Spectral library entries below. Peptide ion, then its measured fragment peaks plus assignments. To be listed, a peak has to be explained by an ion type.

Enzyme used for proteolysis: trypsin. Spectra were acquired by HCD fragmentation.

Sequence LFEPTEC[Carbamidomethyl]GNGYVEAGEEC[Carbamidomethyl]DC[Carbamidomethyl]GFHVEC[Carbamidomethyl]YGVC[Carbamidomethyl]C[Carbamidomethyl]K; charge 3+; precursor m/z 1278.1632
- Masse 233.164 Int. 100 = a2
- Masse 261.159 Int. 75 = b2
- Masse 307.143 Int. 40 = y2
- Masse 310.138 Int. 34 = internal-EPT-H2O
- Masse 328.149 Int. 20 = internal-EPT
- Masse 332.103 Int. 16 = internal-C[Carbamidomethyl]GN
- Masse 390.201 Int. 25 = b3
- Masse 467.172 Int. 72 = y3
- Masse 623.263 Int. 41 = y5
- Masse 659.240 Int. 12 = internal-PTEC[Carbamidomethyl]GN
- Masse 717.342 Int. 13 = b6
- Masse 758.312 Int. 11 = y12++
- Masse 786.327 Int. 14 = y6
- Masse 838.328 Int. 15 = y13++
- Masse 877.374 Int. 12 = b7
- Masse 946.353 Int. 18 = y7
- Masse 1075.404 Int. 38 = y8
- Masse 1133.406 Int. 27 = y18++
- Masse 1148.430 Int. 78 = y29+++
- Masse 1168.924 Int. 29 = y19++
- Masse 1174.462 Int. 27 = y9
- Masse 1191.443 Int. 29 = y30+++
- Masse 1233.449 Int. 34 = y20++
- Masse 1272.163 Int. 10 = precursor-H2O+++
- Masse 1282.981 Int. 26 = y21++
- Masse 1311.529 Int. 26 = y10
- Masse 1393.029 Int. 16 = y23++
- Masse 1393.524 Int. 35 = y23++ M+1
- Masse 1478.564 Int. 21 = y25++
- Masse 1558.566 Int. 12 = y26++
- Masse 1623.089 Int. 11 = y27++
- Masse 1675.643 Int. 15 = y13
- Masse 1722.150 Int. 39 = y29++
Posterior probability: 0.99